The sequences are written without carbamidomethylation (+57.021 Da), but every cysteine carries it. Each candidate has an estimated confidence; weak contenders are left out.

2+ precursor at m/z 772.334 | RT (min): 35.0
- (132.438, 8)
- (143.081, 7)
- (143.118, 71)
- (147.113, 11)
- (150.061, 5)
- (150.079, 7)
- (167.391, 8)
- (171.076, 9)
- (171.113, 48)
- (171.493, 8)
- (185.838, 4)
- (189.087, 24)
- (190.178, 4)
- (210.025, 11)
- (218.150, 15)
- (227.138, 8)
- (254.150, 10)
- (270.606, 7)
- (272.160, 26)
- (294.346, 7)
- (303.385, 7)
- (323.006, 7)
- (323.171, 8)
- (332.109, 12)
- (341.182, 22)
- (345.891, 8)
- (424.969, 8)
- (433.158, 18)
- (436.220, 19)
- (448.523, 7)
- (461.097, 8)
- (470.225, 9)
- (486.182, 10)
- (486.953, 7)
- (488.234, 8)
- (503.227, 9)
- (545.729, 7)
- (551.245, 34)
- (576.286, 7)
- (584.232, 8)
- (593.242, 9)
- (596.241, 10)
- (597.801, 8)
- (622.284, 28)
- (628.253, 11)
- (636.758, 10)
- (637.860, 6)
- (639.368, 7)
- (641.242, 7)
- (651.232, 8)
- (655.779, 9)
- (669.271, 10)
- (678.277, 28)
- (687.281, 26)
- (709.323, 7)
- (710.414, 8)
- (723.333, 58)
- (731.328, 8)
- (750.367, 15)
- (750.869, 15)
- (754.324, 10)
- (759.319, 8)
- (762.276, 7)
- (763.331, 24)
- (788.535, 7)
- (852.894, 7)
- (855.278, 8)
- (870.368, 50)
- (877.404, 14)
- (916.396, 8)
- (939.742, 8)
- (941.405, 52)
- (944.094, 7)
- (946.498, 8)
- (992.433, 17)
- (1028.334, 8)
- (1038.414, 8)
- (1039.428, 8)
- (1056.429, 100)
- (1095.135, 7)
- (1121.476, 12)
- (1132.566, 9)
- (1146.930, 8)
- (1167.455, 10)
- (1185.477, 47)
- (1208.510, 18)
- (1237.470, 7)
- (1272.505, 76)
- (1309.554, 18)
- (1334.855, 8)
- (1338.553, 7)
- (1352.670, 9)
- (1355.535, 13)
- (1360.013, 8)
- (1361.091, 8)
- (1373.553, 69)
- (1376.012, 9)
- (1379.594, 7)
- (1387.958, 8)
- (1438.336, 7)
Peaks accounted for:
143.118 → a2
147.113 → y1
171.076 → internal TS-H2O
171.113 → b2
189.087 → internal TS
218.150 → y2
254.150 → b3-H2O
272.160 → b3
332.109 → internal SED
341.182 → b4-H2O
433.158 → internal TSED
436.220 → y3
470.225 → b5-H2O
488.234 → b5
551.245 → y4
584.232 → y10-H2O²⁺
593.242 → y10²⁺
622.284 → y5
636.758 → y11²⁺
678.277 → y12-H2O²⁺
687.281 → y12²⁺
723.333 → y6
763.331 → parent-H2O²⁺
870.368 → y7
877.404 → y8-CH4SO
941.405 → y8
992.433 → y9-CH4SO
1038.414 → y9-H2O
1056.429 → y9
1121.476 → y10-CH4SO
1167.455 → y10-H2O
1185.477 → y10
1208.510 → y11-CH4SO
1272.505 → y11
1309.554 → y12-CH4SO
1355.535 → y12-H2O
1373.553 → y12
Candidate peptides:
1) AVTSEDAM(+15.99)TADW(+31.99)AK, probability 90%
Mods: oxidation on M8 and dioxidation on W12 | Chemical formula: C63H98N16O27S | Theoretical neutral mass: 1542.6508 Da | Explained intensity: 67% | Source protein: GMP synthase [glutamine-hydrolyzing] (guaA, Q3ZXH7) | Protein's organism: Dehalococcoides mccartyi | Stretches of unproven order: A1-V2

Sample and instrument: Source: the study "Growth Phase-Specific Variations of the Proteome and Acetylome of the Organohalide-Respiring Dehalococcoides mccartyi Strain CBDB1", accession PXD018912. Species: Dehalococcoides mccartyi CBDB1. Conditions of this sample: strain: CBDB1; material: cells; medium: carbonate-buffered synthetic medium with acetate, hydrogen and 1,2,3-trichlorobenzene. Digestion of the proteins employed trypsin.